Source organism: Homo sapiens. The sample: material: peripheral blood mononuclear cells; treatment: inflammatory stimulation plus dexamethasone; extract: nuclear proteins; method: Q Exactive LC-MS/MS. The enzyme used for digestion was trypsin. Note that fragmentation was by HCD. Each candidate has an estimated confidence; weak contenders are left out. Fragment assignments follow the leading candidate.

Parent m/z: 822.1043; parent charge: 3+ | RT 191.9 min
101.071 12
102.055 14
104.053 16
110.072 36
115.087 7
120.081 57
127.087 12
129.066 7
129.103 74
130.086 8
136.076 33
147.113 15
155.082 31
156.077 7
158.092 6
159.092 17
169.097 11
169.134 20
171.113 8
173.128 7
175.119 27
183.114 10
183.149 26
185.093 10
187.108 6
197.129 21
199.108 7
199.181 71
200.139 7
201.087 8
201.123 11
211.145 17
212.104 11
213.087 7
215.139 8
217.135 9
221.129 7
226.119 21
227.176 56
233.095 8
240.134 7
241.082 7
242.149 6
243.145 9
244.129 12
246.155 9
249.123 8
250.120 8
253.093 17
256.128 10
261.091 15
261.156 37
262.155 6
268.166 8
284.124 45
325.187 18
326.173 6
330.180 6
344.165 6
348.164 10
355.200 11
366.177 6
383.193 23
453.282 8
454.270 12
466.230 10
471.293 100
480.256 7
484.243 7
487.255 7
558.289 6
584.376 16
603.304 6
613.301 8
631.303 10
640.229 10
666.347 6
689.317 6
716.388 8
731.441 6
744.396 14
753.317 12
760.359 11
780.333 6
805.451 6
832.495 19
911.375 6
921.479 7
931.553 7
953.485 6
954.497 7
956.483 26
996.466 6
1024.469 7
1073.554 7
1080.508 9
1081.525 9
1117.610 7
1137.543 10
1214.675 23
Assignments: 102.055 = E immonium | 104.053 = M immonium | 120.081 = F immonium | 129.103 = y1-H2O | 130.086 = y1-NH3 | 147.113 = y1 | 199.181 = a2 | 227.176 = b2 | 243.145 = y2-H2O | 244.129 = y2-NH3 | 261.156 = y2 | 268.166 = internal-LPG | 284.124 = internal-PGE | 325.187 = internal-NLP | 383.193 = internal-PGEV | 453.282 = y4-H2O | 454.270 = y4-NH3 | 471.293 = y4 | 484.243 = internal-PGEVT | 584.376 = y5 | 731.441 = y6 | 832.495 = y7 | 931.553 = y8 | 1137.543 = b9 | 1214.675 = y11
Likeliest peptide: ILM(ox)EFNKMNLPGEVTFLPLNK (confidence 60%); else ILMEFNKM(ox)NLPGEVTFLPLNK (confidence 40%)
The fragments leave the site open.
Protein: Structural maintenance of chromosomes protein 3 (SMC3, Q9UQE7); Protein's organism: Homo sapiens